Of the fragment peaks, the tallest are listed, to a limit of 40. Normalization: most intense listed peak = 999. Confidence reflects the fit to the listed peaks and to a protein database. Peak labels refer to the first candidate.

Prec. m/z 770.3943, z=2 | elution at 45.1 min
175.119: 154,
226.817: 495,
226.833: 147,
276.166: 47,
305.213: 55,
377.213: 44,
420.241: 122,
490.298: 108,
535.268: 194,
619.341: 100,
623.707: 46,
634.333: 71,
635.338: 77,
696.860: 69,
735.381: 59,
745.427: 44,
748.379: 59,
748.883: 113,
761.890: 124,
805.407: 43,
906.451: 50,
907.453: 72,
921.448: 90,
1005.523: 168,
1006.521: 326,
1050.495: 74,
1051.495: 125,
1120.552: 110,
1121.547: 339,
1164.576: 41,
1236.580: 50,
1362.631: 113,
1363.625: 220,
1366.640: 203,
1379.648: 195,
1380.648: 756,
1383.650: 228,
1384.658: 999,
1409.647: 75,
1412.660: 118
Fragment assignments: 175.119 [y1]; 276.166 [y2]; 377.213 [y3]; 490.298 [y4]; 619.341 [y5]; 748.379 [y6]; 805.407 [y7]; 906.451 [y8]; 1005.523 [y9]; 1120.552 [y10]; 420.241 [b1]; 535.268 [b2]; 634.333 [b3]; 735.381 [b4]; 921.448 [b6]; 1050.495 [b7]; 761.890 [prec-NH3^2+]; 305.213 [tag ion]
Proposed sequence: (tmtpro)-DDVTGEELTTR
Assignment confidence: secure
Calculated monoisotopic mass: 1538.7749 Da
Matched intensity: 26%
Cleavages seen: 10 of 10
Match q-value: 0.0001
Order not fixed by the main ion series: none

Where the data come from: Digest: trypsin. The experiment used Orbitrap Fusion Lumos as its mass spectrometer.